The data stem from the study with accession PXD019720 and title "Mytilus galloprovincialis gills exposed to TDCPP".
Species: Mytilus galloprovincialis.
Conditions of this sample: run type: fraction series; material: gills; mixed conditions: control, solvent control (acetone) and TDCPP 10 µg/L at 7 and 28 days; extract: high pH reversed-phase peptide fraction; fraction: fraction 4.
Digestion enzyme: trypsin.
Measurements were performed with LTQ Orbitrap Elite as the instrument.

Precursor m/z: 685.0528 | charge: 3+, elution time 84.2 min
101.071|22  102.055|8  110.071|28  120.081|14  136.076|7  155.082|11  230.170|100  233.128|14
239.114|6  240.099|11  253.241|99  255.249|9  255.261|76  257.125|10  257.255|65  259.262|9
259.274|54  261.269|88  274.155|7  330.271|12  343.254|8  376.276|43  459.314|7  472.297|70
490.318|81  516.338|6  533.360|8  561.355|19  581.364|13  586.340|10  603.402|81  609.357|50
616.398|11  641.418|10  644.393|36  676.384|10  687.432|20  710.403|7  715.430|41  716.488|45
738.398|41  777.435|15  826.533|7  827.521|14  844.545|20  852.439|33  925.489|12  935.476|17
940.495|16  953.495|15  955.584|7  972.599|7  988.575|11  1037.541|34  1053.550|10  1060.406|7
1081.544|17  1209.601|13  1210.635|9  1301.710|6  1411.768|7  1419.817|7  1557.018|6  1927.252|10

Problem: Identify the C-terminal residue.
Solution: Residue: lysine (K).

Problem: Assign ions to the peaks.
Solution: 101.071 is imm. Q, 102.055 is imm. E, 110.071 is imm. H, 230.170 is intact tag, 343.254 is b1, 376.276 is y1, 472.297 is b2, 490.318 is y2, 581.364 is a3, 603.402 is y3, 609.357 is b3, 710.403 is a4, 716.488 is y4, 738.398 is b4, 827.521 is y5-NH3, 844.545 is y5, 852.439 is b5, 925.489 is a6, 935.476 is b6-H2O, 953.495 is b6, 955.584 is y6-NH3, 972.599 is y6, 1053.550 is a7, 1081.544 is b7, 1209.601 is b8

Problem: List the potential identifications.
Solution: [TMT6plex]-IEHENTQQQLLNK[TMT6plex]
Confidence: 0.99